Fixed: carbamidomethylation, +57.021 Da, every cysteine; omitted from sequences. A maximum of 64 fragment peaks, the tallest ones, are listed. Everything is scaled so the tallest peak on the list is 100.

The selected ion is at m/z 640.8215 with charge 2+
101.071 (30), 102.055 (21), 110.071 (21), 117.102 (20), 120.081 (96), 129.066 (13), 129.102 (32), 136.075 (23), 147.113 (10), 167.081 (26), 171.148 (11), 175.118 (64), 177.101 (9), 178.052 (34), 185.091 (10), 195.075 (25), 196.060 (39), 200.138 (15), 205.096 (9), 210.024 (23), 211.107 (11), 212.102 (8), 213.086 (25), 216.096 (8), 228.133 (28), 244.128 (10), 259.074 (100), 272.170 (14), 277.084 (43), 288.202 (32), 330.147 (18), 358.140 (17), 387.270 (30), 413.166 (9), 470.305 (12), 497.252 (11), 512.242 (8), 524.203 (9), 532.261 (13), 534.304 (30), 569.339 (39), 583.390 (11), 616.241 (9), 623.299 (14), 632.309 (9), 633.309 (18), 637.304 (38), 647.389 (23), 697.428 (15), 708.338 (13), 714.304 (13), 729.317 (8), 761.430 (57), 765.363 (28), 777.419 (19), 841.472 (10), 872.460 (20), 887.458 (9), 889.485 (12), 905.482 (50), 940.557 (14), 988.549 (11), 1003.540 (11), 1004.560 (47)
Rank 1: EM(ox)VQNLM(diox)VLR
Match probability: 0.90
PTMs: oxidation on M2 and dioxidation on M7
Formula: C52H93N15O18S2
Calculated mass: 1279.6264 Da
Cleavages seen: 6 of 9
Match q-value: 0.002
Protein's organism: Homo sapiens
Neutral mass: 1279.628 Da
Peak labels: 101.071 (imm. Q); 102.055 (a1); 175.118 (y1); 213.086 (b2-CH4SO); 259.074 (b2-H2O); 277.084 (b2); 288.202 (y2); 358.140 (b3-H2O); 387.270 (y3); 632.309 (p-NH3++); 714.304 (b6-NH3); 777.419 (y6); 905.482 (y7); 1004.560 (y8)

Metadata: organism=Homo sapiens. Recorded for this sample: strain: HEK293T; material: immunoprecipitated Flag-tagged G6PD (gel band); extract: anti-Flag immunoprecipitation, in-gel tryptic digest. The enzyme used for digestion was trypsin. Acquisition: HCD on Q Exactive.